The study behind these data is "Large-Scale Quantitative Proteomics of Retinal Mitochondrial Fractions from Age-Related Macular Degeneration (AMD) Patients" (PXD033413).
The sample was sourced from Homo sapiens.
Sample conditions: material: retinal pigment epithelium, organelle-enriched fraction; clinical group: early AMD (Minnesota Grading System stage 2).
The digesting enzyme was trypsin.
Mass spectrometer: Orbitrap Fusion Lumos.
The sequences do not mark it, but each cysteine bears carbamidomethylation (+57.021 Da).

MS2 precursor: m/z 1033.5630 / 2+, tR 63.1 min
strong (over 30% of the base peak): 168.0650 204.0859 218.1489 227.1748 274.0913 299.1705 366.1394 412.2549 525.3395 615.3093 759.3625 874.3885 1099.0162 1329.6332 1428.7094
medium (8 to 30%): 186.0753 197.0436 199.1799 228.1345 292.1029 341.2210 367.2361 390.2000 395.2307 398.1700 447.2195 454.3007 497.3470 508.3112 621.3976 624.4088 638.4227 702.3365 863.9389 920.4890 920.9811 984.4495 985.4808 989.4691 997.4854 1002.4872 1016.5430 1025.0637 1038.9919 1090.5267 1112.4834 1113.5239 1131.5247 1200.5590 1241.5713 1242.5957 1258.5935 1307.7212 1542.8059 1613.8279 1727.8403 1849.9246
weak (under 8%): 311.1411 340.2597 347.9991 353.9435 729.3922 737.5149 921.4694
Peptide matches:
- IILNALVAQQKN(deam)GSPAGGDAK - 99%
Intensity explained: 54%
Bonds covered: 15 of 20
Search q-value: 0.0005
Observed mass: 2065.111 Da
Order taken from the database: P15-A16, G18-D19, A20-K21
Explained peaks:
mz,ion
199.18,a2
218.15,y2
227.17,b2
228.13,internal LN
299.17,internal LNA
340.26,b3
341.22,internal ILN
390.20,y4
398.17,internal PAGGD
412.25,internal ILNA
447.22,y5
454.30,b4
497.35,a5
508.31,b5-NH3
525.34,b5
615.31,y7
621.40,b6-NH3
638.42,b6
702.34,y8
759.36,y9
863.94,y18 2+
874.39,y10
920.49,y19 2+
1002.49,y11
1025.06,parent-NH3 2+
1113.52,y12-NH3
1241.57,y13-NH3
1258.59,y13
1329.63,y14
1428.71,y15